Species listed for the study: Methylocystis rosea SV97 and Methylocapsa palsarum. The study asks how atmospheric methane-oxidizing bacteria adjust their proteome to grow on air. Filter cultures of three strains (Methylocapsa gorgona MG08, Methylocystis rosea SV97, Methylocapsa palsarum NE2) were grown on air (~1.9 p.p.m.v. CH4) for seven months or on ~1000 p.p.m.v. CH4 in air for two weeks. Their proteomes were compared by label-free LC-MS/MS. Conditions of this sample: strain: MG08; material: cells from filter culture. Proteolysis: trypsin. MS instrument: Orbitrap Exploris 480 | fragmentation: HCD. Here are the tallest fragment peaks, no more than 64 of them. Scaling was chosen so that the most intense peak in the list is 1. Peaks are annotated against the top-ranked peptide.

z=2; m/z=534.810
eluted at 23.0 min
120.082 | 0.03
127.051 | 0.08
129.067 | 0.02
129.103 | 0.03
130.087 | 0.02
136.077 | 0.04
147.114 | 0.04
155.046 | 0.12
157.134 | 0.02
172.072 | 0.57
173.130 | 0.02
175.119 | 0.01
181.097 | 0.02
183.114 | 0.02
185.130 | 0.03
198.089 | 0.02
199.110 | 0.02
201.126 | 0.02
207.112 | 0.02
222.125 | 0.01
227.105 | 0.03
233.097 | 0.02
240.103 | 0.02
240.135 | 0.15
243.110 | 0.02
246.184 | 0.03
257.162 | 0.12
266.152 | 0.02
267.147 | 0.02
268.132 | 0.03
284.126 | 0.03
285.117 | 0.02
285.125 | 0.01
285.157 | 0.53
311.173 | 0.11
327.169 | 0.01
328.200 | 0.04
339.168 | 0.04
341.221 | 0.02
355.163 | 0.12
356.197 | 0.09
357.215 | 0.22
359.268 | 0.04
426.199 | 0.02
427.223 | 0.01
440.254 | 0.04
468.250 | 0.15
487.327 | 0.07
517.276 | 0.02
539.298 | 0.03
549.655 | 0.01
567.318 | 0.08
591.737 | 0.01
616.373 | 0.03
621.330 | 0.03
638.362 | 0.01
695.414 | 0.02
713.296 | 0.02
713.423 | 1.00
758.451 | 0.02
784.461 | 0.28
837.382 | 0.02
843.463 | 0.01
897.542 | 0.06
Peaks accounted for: 129.07 is internal GA; 129.10 is y1-18; 130.09 is y1-17; 147.11 is y1; 155.05 is b2-17; 157.13 is internal LA-28; 172.07 is b2; 185.13 is internal LA; 199.11 is internal PE-28; 227.11 is internal PE; 246.18 is y2; 257.16 is a3; 267.15 is b3-18; 268.13 is b3-17; 284.13 is internal PEG; 285.16 is b3; 328.20 is a4; 339.17 is b4-17; 341.22 is internal GAIV; 355.16 is internal APEG; 356.20 is b4; 357.22 is y7^2+; 359.27 is y3; 468.25 is internal PEGAI; 487.33 is y5; 567.32 is internal PEGAIV; 616.37 is y6; 695.41 is y7-18; 713.42 is y7; 784.46 is y8; 897.54 is y9
Call: GNLAPEGAIVK
Match confidence: almost certain
PTMs: none
Formula: C47H81N13O15
Calculated monoisotopic mass: 1067.5975 Da
Matched intensity: 81%
Bond coverage: 8 of 10
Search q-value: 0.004
Termini: one end was not made by the enzyme